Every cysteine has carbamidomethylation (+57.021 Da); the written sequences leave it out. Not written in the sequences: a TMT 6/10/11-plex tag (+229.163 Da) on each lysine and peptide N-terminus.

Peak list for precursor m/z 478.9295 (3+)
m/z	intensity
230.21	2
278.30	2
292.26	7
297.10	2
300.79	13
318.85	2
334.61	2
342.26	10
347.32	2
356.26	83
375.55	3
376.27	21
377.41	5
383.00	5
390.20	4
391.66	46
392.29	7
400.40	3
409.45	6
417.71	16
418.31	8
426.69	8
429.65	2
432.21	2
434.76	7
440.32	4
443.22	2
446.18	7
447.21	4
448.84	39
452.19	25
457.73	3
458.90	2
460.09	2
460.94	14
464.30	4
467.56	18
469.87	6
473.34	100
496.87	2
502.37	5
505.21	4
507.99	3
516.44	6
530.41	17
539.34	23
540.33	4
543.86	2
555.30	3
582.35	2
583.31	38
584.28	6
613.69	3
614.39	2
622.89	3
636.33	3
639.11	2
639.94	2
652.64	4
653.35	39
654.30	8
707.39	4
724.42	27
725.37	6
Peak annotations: 376.27 is y1 +K, 539.34 is y2 +Y, 653.35 is y3 +N, 724.42 is y4 +A, 426.69 is y5++ +Q, 446.18 is b2 +SE, 583.31 is b3 +H, 356.26 is b4++ +Q, 391.66 is b5++ +A, 448.84 is b6++ +N, 530.41 is b7++ +Y, 636.33 is y3-NH3, 555.30 is a3, 377.41 is y1 13C, 540.33 is y2 13C, 584.28 is b3 13C, 654.30 is y3 13C, 725.37 is y4 13C
Candidates, best first:
- SEHQANYK 99%
PTMs: only the fixed ones | Calculated monoisotopic mass: 1433.7669 Da | Bonds covered: 6 of 7 | From protein: Apolipoprotein B-100 (Apob, Q7TMA5) | Organism: Rattus norvegicus | Order not shown by the fragments: S1-E2

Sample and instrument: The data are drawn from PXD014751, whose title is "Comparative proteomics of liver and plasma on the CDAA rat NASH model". The sample was taken from Rattus norvegicus. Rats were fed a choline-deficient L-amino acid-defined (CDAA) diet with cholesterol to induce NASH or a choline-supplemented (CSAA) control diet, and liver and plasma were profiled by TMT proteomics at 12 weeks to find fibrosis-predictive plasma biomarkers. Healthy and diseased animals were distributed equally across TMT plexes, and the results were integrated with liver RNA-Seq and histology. Recorded for this sample: strain: Han Wistar (RjHan:WI); time: 12 weeks on diet; diet: CDAA and CSAA animals mixed in one TMT plex. The peptides result from digestion with trypsin. Acquired on Orbitrap Fusion Lumos with CID. Expect fragment mass errors of up to 0.5 m/z.